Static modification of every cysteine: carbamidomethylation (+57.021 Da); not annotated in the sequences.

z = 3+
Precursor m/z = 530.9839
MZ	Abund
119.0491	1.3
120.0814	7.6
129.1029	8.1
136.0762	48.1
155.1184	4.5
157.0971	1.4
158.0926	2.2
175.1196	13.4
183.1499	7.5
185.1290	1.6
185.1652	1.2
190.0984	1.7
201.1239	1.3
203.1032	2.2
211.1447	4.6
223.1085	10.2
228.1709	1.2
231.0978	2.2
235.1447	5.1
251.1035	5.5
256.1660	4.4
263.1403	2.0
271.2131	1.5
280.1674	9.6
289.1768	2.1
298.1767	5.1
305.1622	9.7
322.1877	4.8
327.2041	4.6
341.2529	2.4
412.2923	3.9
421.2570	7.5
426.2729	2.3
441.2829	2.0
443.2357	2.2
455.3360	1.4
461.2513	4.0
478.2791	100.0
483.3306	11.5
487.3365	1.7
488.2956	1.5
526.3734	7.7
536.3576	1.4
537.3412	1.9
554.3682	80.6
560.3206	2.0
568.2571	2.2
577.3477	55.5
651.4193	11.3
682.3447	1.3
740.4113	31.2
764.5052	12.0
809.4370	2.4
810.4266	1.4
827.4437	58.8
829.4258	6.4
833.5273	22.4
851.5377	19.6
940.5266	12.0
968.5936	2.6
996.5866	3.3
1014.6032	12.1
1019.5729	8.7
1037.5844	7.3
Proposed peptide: KVIAAAPLSYVGVFR
Est. probability: 99%
PTMs: none; Calculated monoisotopic mass: 1589.9293 Da; Mass error: +0.3 ppm; Explained intensity: 94%; Cleavages seen: 13 of 14; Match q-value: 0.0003; Measured neutral mass: 1589.930 Da
Labelled peaks: immonium F 120.0814, VG-CO internal 129.1029, immonium Y 136.0762, VG internal 157.0971, y1-NH3 158.0926, y1 175.1196, IA internal 185.1290, LS internal 201.1239, b2-NH3 211.1447, SY-CO internal 223.1085, b2 228.1709, YV-CO internal 235.1447, SY internal 251.1035, IAA internal 256.1660, YV internal 263.1403, PLS-H2O internal 280.1674, y5++ 289.1768, PLS internal 298.1767, y2-NH3 305.1622, y2 322.1877, IAAA internal 327.2041, b3 341.2529, b4 412.2923, y3 421.2570, b9++ 426.2729, a5 455.3360, y4-NH3 461.2513, y4 478.2791, b5 483.3306, a6 526.3734, b6-H2O 536.3576, b6-NH3 537.3412, b6 554.3682, y5-NH3 560.3206, y5 577.3477, b7 651.4193, y6 740.4113, b8 764.5052, y7-H2O 809.4370, y7 827.4437, b9-H2O 833.5273, b9 851.5377, y8 940.5266, b10-H2O 996.5866, b10 1014.6032, y9-H2O 1019.5729, y9 1037.5844

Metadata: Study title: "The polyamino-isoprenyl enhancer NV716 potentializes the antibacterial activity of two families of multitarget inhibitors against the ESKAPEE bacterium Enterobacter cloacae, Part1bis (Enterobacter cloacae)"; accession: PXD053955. The origin of the sample is Enterobacter cloacae. Conditions of this sample: strain: ATCC 23355; material: cell lysate; extract: streptavidin enrichment of click-labelled proteins. The proteins underwent trypsin digestion. The instrument used was Q Exactive Plus. Fragment peaks have been charge-reduced to 1+ wherever their charge could be determined.